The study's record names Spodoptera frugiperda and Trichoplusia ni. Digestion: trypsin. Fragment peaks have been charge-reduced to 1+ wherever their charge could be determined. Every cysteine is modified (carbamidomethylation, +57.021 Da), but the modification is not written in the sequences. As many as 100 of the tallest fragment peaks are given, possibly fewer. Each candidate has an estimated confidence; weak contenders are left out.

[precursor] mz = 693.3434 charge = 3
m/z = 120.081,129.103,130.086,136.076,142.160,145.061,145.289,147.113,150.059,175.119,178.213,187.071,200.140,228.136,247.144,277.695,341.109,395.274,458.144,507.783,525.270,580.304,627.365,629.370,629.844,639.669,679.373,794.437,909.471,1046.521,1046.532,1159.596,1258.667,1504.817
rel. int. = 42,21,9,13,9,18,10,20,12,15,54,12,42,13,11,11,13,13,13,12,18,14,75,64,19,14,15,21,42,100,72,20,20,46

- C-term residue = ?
  The residue is lysine (K).

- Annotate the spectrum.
  120.081 → imm(F)
129.103 → y1-H2O
130.086 → y1-NH3
136.076 → imm(Y)
145.061 → b2
147.113 → y1
187.071 → int(GE)
247.144 → int(FV)
525.270 → y4
580.304 → y10^2
629.844 → y11^2
679.373 → y12^2
794.437 → y7
909.471 → y8
1046.521 → y9
1159.596 → y10
1258.667 → y11
1504.817 → y13

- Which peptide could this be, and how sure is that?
  SGEDNAFVVIHN(+0.98)GIVTNYK
Probability correct: 99%

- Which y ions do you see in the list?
  y1, y4, y7, y8, y9, y10, y11, y12 and y13.

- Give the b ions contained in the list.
  b2.

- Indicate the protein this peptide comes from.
  glutamine--fructose-6-phosphate transaminase (isomerizing) (LOC113492741, A0A7E5VD55, Trichoplusia ni), residues 106 to 124.

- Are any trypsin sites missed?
  No site was missed.